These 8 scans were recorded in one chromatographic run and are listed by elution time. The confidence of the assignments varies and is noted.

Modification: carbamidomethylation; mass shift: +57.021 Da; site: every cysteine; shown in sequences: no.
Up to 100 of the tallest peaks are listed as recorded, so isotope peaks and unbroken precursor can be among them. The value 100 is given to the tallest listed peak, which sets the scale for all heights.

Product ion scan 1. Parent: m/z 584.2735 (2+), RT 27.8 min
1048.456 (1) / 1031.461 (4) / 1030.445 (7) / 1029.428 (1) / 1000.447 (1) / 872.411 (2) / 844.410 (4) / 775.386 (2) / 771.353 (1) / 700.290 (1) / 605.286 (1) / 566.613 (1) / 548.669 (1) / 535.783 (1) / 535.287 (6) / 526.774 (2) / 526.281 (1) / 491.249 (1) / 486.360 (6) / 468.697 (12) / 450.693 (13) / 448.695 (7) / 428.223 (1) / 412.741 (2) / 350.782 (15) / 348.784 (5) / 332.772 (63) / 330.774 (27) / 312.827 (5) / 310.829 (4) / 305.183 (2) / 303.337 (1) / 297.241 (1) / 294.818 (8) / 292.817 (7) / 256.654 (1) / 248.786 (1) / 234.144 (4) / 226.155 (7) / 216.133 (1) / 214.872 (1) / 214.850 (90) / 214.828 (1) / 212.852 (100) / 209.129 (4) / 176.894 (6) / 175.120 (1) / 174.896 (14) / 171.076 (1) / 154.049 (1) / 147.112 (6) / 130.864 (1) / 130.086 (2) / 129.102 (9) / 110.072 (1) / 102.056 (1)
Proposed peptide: KPS(+79.97)GLNGEASK, 90%
Mods: phosphorylation on S3
Chemical formula: C45H79N14O20P
Monoisotopic mass: 1166.5333 Da
Peak labels:
- y1-H2O, 129.102
- b2, 226.155
- y1, 147.112
- precursor-H3PO4 2+, 535.287
- y2, 234.144
- y9-H3PO4, 844.410
- b2-NH3, 209.129
- y1-NH3, 130.086
- y3, 305.183
- y8, 775.386
- y6, 605.286
- y2-H2O, 216.133
- y5, 491.249
- imm(E), 102.056

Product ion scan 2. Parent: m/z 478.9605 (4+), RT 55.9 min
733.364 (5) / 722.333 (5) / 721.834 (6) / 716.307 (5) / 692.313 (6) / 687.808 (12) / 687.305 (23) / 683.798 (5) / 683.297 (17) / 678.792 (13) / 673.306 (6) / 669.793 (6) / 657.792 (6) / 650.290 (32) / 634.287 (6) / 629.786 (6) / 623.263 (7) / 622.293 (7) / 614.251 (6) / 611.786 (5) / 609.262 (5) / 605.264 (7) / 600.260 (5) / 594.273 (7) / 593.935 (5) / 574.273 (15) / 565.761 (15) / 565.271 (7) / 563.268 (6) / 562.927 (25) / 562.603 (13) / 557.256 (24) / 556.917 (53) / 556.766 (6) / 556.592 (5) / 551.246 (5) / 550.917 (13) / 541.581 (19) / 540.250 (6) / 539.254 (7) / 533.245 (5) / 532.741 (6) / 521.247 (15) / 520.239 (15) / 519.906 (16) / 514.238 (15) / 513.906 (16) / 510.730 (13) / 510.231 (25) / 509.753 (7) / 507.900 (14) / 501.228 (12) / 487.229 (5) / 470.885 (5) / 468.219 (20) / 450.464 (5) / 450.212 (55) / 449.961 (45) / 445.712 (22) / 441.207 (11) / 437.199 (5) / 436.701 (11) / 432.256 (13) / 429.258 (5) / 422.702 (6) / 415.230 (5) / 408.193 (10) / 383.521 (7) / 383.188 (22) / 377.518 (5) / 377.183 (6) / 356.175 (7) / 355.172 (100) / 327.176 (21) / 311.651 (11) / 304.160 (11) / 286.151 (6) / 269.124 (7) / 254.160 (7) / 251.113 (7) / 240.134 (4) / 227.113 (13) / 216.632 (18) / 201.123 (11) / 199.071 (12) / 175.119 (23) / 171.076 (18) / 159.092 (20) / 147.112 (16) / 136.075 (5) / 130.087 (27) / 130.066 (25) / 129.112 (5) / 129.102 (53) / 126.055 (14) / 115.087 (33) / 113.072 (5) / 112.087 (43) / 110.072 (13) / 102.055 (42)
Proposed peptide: ESRPS(+79.97)EEREWDREK, 65% or ES(+79.97)RPSEEREWDREK, 35%
These differ only in where the modification sits.
Peak labels, taking the likeliest candidate:
- b3-H2O, 355.172
- y1-H2O, 129.102
- imm(R-NH3), 112.087
- a1, 102.055
- y1-NH3, 130.087
- y2-NH3 2+, 130.066
- y8 3+, 383.188
- imm(W), 159.092
- y3 2+, 216.632
- y1, 147.112
- y8 2+, 574.273
- y8-NH3 2+, 565.761
- y3, 432.256
- b2-H2O, 199.071
- y7 2+, 509.753
- b3-H2O isotope, 356.175
- y8 3+ isotope, 383.521
- y8-H2O 2+, 565.271
- b5-H3PO4, 539.254
- y10-H3PO4 2+, 673.306
- y6-H2O 2+, 422.702
- y9-H2O 2+, 629.786
- y11-H3PO4 2+, 721.834
- y5, 733.364
- y3-NH3, 415.230
- y11-H3PO4 2+ isotope, 722.333

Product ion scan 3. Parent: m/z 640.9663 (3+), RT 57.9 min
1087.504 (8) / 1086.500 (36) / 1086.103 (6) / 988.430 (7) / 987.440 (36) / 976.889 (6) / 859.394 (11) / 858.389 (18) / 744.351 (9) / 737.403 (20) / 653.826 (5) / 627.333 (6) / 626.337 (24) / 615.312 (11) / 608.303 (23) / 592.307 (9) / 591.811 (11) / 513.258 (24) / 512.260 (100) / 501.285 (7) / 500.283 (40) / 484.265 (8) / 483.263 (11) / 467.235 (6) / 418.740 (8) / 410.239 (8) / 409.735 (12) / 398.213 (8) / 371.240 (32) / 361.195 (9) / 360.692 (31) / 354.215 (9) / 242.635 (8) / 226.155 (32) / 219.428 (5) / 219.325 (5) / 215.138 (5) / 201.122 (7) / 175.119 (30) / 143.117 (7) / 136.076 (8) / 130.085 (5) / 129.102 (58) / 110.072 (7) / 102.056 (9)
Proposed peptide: RTAS(+79.97)NPKVENEDEPVR, 75% or RT(+79.97)ASNPKVENEDEPVR, 20%
These differ only in where the modification sits.
Peak labels, taking the likeliest candidate:
- b5-H3PO4, 512.260
- y4, 500.283
- y8, 987.440
- y9, 1086.500
- int(PK), 226.155
- y3, 371.240
- y1, 175.119
- b5-H3PO4 isotope, 513.258
- precursor-H3PO4 3+, 608.303
- b7-H3PO4, 737.403
- y7, 858.389
- y7 isotope, 859.394
- y5, 615.312
- imm(E), 102.056
- y6, 744.351
- y3-NH3, 354.215
- y9 isotope, 1087.504
- b4-H3PO4, 398.213
- b8-H3PO4 2+, 418.740
- y4 isotope, 501.285

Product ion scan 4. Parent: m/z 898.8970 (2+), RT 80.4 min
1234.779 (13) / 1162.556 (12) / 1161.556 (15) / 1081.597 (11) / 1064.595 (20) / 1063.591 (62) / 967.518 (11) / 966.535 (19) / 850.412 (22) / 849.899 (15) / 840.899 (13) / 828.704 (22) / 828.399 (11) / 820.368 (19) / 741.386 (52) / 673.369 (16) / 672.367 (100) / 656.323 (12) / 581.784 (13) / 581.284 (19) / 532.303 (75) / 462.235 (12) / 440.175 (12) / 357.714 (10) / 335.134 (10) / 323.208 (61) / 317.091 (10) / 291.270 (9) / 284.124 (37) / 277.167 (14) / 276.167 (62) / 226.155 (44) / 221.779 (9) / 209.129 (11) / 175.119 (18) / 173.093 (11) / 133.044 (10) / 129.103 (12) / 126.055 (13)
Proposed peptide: EATSSCPPKS(+79.97)PLGETR, 90%
Mods: phosphorylation on S10
Chemical formula: C70H118N21O30PS
Monoisotopic mass: 1795.7812 Da
Peak labels:
- y6, 672.367
- y10-H3PO4 2+, 532.303
- y2, 276.167
- y10-H3PO4, 1063.591
- int(PPK), 323.208
- y7-H3PO4, 741.386
- int(PK), 226.155
- b3-H2O, 284.124
- y10-H3PO4 isotope, 1064.595
- y10 2+, 581.284
- y9-H3PO4, 966.535
- y1, 175.119
- y6 isotope, 673.369
- precursor-H3PO4 2+, 849.899
- y10, 1161.556
- y10 2+ isotope, 581.784
- y10 isotope, 1162.556
- y4, 462.235
- a2, 173.093
- imm(C(cam)), 133.044

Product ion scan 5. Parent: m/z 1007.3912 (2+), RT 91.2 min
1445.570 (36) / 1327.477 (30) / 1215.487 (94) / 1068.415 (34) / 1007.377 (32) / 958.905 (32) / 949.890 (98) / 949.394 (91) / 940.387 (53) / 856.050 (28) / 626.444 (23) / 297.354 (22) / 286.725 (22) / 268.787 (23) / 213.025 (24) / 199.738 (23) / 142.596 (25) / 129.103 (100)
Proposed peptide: KSS(+79.97)ADTEFSDECTTAER, 35% or KS(+79.97)SADTEFSDECTTAER, 25% or something else, 40%
These differ only in where the modification sits.
Peak labels, taking the likeliest candidate:
- y10, 1215.487
- y12, 1445.570
- y9, 1068.415

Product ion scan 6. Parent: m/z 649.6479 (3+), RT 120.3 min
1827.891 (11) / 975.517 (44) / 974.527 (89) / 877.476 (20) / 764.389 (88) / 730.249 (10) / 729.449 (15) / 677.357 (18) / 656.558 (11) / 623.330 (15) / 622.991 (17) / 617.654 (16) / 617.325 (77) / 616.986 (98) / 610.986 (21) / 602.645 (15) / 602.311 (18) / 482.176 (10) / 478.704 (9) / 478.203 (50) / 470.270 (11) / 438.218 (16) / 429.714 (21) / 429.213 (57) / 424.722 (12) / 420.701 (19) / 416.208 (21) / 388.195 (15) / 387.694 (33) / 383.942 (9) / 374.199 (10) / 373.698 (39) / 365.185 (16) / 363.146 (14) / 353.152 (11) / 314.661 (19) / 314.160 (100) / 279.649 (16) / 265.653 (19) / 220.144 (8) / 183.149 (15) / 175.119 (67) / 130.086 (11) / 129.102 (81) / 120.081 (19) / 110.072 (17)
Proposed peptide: MRRNS(+79.97)FTPLSSSNTIR, 98%
Mods: phosphorylation on S5
Chemical formula: C77H132N27O28PS
Monoisotopic mass: 1945.9193 Da
Peak labels:
- b5-H3PO4 2+, 314.160
- precursor-H3PO4 3+, 616.986
- y9, 974.527
- y7, 764.389
- precursor-H3PO4 3+ isotope, 617.325
- y1, 175.119
- b7-H2O 2+, 478.203
- b6-H3PO4 2+, 387.694
- y8, 877.476
- b5-H3PO4 2+ isotope, 314.661
- imm(F), 120.081
- y6, 677.357
- precursor-H3PO4 3+ 2nd isotope, 617.654
- b7-H3PO4 2+, 438.218
- b4 2+, 279.649
- b6-H3PO4 2+ isotope, 388.195
- b5 2+, 363.146
- b7-H2O 2+ isotope, 478.704

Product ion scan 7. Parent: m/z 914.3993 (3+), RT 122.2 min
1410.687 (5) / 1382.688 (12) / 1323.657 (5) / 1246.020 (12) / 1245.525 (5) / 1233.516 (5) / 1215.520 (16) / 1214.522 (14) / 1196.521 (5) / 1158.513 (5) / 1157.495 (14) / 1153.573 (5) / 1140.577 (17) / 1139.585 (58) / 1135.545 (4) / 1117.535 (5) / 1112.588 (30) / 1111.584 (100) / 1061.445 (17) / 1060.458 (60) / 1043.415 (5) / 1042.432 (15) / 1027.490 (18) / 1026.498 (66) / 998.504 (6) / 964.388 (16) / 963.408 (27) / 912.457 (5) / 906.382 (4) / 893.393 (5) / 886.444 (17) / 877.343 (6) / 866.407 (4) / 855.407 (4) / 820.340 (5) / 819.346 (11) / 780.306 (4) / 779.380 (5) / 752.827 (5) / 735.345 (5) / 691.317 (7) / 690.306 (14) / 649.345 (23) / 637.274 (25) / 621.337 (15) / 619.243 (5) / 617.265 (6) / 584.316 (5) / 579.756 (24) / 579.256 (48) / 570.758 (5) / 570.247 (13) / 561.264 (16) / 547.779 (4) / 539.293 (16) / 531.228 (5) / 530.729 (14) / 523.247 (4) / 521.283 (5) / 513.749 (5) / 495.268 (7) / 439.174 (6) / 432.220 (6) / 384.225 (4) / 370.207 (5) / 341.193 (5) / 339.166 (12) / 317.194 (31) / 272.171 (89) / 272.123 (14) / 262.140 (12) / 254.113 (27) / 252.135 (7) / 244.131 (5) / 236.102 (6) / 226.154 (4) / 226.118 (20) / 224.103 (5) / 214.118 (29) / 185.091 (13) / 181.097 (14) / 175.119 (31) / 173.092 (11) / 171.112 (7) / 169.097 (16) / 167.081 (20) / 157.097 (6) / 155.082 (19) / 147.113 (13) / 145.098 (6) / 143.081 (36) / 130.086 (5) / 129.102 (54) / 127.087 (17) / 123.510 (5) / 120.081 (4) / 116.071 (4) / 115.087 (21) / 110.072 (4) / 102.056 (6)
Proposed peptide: ATASPRPSSGNIPSSPTASGGGS(+79.97)PTS(+79.97)PR, 85% or ATASPRPSSGNIPSSPTAS(+79.97)GGGSPTS(+79.97)PR, 15%
These differ only in where the modification sits.
Mods: phosphorylation on S23 and phosphorylation on S26
Chemical formula: C105H175N35O47P2
Monoisotopic mass: 2740.1855 Da
Peak labels, taking the likeliest candidate:
- a12, 1111.584
- y2, 272.171
- b11, 1026.498
- b12, 1139.585
- y1, 175.119
- a12 isotope, 1112.588
- int(PSS-H2O), 254.113
- y5, 637.274
- b3-H2O, 226.118
- b2-H2O, 155.082
- y5-H3PO4, 539.293
- y10-H3PO4, 964.388
- y23 2+, 1157.495
- int(PSS), 272.123
- b2, 173.092
- y9-H3PO4, 877.343
- a11, 998.504
- y3, 439.174
- a2, 145.098
- y13-H3PO4 2+, 617.265
- b3, 244.131
- b7 2+, 341.193
- y16-H3PO4 2+, 752.827
- y13-H3PO4, 1233.516
- b11 2+, 513.749
- b6, 584.316
- b15, 1410.687
- b14, 1323.657
- b10, 912.457
- y18-H2O 2+, 906.382

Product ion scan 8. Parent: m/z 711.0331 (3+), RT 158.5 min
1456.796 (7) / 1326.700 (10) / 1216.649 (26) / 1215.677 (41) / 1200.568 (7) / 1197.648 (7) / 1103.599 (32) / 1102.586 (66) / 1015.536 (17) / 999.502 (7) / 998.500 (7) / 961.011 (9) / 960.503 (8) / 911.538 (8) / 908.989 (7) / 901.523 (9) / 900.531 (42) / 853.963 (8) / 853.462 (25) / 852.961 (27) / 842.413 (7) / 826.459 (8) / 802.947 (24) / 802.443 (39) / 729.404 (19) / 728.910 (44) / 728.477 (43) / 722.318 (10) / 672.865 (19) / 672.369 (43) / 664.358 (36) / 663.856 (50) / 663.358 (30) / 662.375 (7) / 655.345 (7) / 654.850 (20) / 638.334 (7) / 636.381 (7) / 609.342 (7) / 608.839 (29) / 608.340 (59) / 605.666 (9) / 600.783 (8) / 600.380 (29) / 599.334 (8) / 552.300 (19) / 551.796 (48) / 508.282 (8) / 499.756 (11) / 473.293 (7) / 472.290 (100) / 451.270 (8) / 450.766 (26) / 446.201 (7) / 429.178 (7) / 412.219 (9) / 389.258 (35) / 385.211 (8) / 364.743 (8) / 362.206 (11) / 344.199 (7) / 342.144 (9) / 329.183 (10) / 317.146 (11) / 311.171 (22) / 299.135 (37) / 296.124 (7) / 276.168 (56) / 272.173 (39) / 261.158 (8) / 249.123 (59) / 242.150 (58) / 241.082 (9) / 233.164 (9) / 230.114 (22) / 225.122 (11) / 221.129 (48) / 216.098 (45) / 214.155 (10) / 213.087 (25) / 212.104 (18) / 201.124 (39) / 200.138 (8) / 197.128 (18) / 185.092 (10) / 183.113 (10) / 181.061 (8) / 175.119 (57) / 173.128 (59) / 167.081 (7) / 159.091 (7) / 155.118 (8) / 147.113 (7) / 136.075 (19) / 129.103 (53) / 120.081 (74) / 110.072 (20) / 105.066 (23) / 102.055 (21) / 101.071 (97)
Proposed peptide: LSQTFLQLSDGDKKT(+79.97)LTR, 95%
Mods: phosphorylation on T15
Chemical formula: C89H152N25O33P
Monoisotopic mass: 2130.0722 Da
Peak labels:
- y4-H3PO4, 472.290
- imm(Q), 101.071
- imm(F), 120.081
- y10-H3PO4, 1102.586
- y11-H3PO4 2+, 608.340
- a2, 173.128
- int(TF), 249.123
- int(LQ), 242.150
- y1, 175.119
- y2, 276.168
- y10-H3PO4 2+, 551.796
- int(TF-CO), 221.129
- int(SQ), 216.098
- y13-H3PO4 2+, 728.910
- b6-H2O, 672.369
- y6-H3PO4, 728.477
- y8-H3PO4, 900.531
- y11-H3PO4, 1215.677
- y14-H3PO4 2+, 802.443
- b2, 201.124
- int(SQT-H2O), 299.135
- y3, 389.258
- y11-H3PO4 2+ isotope, 608.839
- y5-H3PO4, 600.380
- y15-H3PO4 2+, 852.961
- y8-H3PO4 2+, 450.766
- y15-H3PO4 2+ isotope, 853.462
- y14-H3PO4 2+ isotope, 802.947
- int(QT), 230.114
- b3-H2O, 311.171
- y10-H3PO4 2+ isotope, 552.300
- int(QT-H2O), 212.104
- int(TFL), 362.206
- int(SQT), 317.146
- y8 2+, 499.756
- b2-H2O, 183.113
- int(LQ-CO), 214.155
- b3, 329.183
- int(FL-CO), 233.164
- b4-H2O, 412.219
- y17-H3PO4 2+ isotope, 961.011
- y10 2+, 600.783
- y6-H3PO4 2+, 364.743
- y17-H3PO4 2+, 960.503
- y15-H3PO4 2+ 2nd isotope, 853.963
- y8-H3PO4 2+ isotope, 451.270
- y9-H3PO4 2+, 508.282
- int(FL), 261.158
- y6, 826.459
- y10, 1200.568
- y8, 998.500
- y4-H3PO4 isotope, 473.293
- y13-H3PO4, 1456.796
- y8 isotope, 999.502
- int(TFL-H2O), 344.199
- y11-H3PO4 2+ 2nd isotope, 609.342

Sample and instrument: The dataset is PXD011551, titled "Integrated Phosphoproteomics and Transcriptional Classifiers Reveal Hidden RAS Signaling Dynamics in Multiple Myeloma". The biological source of the sample is Homo sapiens. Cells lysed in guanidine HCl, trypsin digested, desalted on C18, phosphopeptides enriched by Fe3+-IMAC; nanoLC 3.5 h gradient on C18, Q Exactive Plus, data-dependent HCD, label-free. Sample details: health: multiple myeloma; strain: MM.1S; extract: phosphopeptide enrichment (Fe3+-IMAC). Protein cleavage by trypsin. Fragmentation: HCD; instrument: Q Exactive Plus.